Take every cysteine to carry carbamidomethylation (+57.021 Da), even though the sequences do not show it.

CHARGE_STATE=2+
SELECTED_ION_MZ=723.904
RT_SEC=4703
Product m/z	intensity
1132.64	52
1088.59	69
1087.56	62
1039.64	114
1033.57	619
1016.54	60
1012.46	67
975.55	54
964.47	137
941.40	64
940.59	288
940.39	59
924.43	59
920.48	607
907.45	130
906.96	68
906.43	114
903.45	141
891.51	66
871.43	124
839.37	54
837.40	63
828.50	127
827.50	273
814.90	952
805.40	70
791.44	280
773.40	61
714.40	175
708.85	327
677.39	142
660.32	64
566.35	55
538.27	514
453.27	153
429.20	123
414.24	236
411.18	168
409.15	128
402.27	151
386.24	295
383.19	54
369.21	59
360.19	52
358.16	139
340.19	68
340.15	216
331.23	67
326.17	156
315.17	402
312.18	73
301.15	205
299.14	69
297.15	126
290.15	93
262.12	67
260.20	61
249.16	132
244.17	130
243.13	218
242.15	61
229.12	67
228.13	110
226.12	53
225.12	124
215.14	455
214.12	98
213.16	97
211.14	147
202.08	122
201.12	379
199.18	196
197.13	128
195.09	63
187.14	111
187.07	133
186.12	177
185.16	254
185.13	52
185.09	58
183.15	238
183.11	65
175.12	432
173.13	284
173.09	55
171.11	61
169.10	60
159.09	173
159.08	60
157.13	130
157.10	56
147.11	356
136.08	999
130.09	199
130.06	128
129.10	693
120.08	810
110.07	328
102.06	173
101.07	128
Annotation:
147.11: y1
260.20: y2
331.23: y3
402.27: y4
677.39: y7
791.44: y8
920.48: y9
1033.57: y10
1132.64: y11
201.12: b2
315.17: b3
414.24: b4
129.10: y1-H2O
130.09: y1-NH3
903.45: y9-NH3
1016.54: y10-NH3
183.11: b2-H2O
297.15: b3-H2O
173.13: a2
386.24: a4
214.12: int. AAA
290.15: int. FAA
301.15: int. SNV
102.06: immonium E
120.08: immonium F
Likeliest peptide: LSNVLENGFAAALK (confident)
Mods: none; Calculated mass: 1445.7878 Da; Share of listed intensity explained: 37%; Protein match: Vitellogenin domain-containing protein (A0A7M7G6M5); Organism: Nasonia vitripennis; Measured neutral mass: 1445.793 Da; Residues whose order the peaks leave open: L1-S2, G8-A10
Further peaks fit a co-eluting peptide: LPIEIPLDYTATDADPEHR, charge 3, m/z 722.70; its peaks: y1 175.12, b2 211.14, b4 453.27, y4 538.27, b5 566.35, y7 839.37, b8 891.51

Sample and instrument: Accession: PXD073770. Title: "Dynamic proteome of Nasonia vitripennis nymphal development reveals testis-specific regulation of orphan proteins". Species of origin: Nasonia vitripennis. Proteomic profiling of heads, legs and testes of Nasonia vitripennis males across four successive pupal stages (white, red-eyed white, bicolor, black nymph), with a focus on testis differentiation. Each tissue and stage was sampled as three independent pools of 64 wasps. Enzyme: trypsin. The instrument in this experiment was Q Exactive HF.